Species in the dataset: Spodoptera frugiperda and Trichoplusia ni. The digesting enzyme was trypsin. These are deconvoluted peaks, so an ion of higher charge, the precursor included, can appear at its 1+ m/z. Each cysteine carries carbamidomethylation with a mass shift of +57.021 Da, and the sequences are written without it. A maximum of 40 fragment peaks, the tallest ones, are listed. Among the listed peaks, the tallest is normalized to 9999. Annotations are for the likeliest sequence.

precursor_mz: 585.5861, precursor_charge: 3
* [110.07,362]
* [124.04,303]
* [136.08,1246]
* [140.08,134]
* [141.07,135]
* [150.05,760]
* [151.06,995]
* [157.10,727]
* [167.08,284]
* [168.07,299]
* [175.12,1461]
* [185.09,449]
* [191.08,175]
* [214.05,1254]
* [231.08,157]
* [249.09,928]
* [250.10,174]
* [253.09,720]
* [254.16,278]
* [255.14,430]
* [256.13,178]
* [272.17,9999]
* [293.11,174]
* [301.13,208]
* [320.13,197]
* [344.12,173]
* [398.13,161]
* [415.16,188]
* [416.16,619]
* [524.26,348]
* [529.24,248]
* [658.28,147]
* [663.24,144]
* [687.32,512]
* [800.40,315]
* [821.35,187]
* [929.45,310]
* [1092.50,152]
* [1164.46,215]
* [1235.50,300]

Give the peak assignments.
110.07 is imm H | 136.08 is imm Y | 175.12 is y1 | 185.09 is b2-CH4SO | 231.08 is b2-H2O | 249.09 is b2 | 253.09 is int(HD) | 254.16 is y2-H2O | 255.14 is y2-NH3 | 256.13 is b3-CH4SO | 272.17 is y2 | 293.11 is int(YE) | 301.13 is int(YH) | 320.13 is b3 | 344.12 is int(GGND) | 416.16 is b5-H2O | 524.26 is y4 | 529.24 is int(IYHD) | 663.24 is b7 | 687.32 is y5 | 800.40 is y6 | 929.45 is y7 | 1092.50 is y8

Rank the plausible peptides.
TM[Oxidation]AGGNDYEIYHDPR
Posterior probability: 0.99

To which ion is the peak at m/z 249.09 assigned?
Peak m/z 249.09 -> b2: the first 2 residues (TM), charge 1+.